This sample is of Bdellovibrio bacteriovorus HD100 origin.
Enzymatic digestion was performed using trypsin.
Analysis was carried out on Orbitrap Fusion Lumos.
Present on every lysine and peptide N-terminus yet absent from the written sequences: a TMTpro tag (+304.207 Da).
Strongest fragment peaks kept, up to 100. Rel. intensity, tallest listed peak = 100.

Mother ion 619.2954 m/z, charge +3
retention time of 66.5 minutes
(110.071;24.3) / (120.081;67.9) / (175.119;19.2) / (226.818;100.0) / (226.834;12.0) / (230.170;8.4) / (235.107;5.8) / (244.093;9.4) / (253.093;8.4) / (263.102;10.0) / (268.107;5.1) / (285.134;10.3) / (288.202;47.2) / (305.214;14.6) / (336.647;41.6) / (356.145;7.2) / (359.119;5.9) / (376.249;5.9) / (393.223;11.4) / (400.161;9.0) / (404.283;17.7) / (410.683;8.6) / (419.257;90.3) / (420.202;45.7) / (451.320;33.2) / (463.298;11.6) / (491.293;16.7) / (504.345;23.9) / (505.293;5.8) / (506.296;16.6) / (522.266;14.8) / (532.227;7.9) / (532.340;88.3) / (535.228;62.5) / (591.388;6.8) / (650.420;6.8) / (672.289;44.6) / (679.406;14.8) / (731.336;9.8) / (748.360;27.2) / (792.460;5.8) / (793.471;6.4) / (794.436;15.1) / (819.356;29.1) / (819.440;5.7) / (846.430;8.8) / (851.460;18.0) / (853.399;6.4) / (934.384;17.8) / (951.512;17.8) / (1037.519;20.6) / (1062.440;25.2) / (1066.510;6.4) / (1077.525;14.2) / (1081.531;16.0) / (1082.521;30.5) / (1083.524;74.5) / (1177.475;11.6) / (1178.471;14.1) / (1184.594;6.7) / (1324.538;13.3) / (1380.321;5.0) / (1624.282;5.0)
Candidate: NIFDGADFHDMNR [uncertain]; else NLFDGADFHDMNR [outside chance]
Measured neutral mass: 1854.864 Da
Peak annotations (top candidate):
b1	419.26
b2	532.34
imm F	120.08
y4	535.23
y3	420.20
y5	672.29
y5++	336.65
y6	819.36
y9	1062.44
imm H	110.07
a2	504.35
b7	1037.52
y1	175.12
b5	851.46
y7	934.38
b4	794.44
b3	679.41
whole tag	305.21
y10 isotope	1178.47
y11	1324.54
y10	1177.48
internal FH	285.13
internal FD	263.10
internal DGA	244.09
internal DFH	400.16
internal HD	253.09
b8	1184.59
internal DGAD	359.12
internal FD-CO	235.11
Likely interfering peptide: WPEEFAR [z=2] - y3 393.22, y4 522.27, y6 748.36, b4 846.43